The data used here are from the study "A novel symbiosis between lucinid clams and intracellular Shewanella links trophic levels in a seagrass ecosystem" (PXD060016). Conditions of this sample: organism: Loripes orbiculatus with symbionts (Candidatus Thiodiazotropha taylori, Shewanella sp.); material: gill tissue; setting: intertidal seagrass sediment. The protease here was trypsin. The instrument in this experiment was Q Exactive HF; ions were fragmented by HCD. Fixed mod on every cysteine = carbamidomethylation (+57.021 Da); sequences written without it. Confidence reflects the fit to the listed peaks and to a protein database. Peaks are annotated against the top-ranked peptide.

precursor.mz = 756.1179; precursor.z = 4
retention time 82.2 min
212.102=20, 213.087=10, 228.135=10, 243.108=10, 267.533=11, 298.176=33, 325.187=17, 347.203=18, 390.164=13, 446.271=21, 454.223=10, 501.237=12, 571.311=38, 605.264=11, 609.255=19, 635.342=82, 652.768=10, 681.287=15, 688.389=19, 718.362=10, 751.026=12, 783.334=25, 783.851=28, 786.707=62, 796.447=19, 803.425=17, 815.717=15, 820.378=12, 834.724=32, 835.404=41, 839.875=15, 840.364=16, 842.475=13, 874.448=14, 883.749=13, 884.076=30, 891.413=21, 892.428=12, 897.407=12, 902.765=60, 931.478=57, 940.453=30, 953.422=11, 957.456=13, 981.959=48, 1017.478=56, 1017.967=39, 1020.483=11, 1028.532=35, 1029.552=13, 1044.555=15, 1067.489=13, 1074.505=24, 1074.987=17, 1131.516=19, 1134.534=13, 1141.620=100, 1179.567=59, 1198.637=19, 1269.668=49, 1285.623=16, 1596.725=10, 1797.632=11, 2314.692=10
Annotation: 1141.620 y(11), 635.342 y(13) 2+, 786.707 y(23) 3+, 902.765 y(27) 3+, 1179.567 y(23) 2+, 931.478 y(9), 1017.478 y(20) 2+, 1269.668 y(13), 981.959 y(19) 2+, 571.311 y(11) 2+, 298.176 b(3)-H2O, 834.724 y(25) 3+, 884.076 y(26) 3+ iso1, 940.453 y(28) 3+, 1074.505 b(22) 2+, 446.271 y(4), 212.102 internal PN, 688.389 y(6), 347.203 y(3), 325.187 internal PNL, 803.425 y(7), 1044.555 y(10), 815.717 y(24) 3+, 874.448 y(8), 883.749 y(26) 3+, 892.428 b(27) 3+, 228.135 internal NL
ID: TTIGFGSPNLAGSHDCHGAPLGADEIVATR (prob. 0.99)
Mods: only the fixed ones; Chemical formula: C128H201N39O44S; Monoisotopic mass: 3020.4410 Da; Precursor error: +0.5 ppm; Intensity explained: 61%; Bond coverage: 17 of 29; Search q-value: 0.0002; Protein: Transketolase (tkt, A0A944M5Z7); Location: 245-274; Order not fixed by the main ion series: P8-L10, G12-H17, G18-A19, E25-I26, A28-R30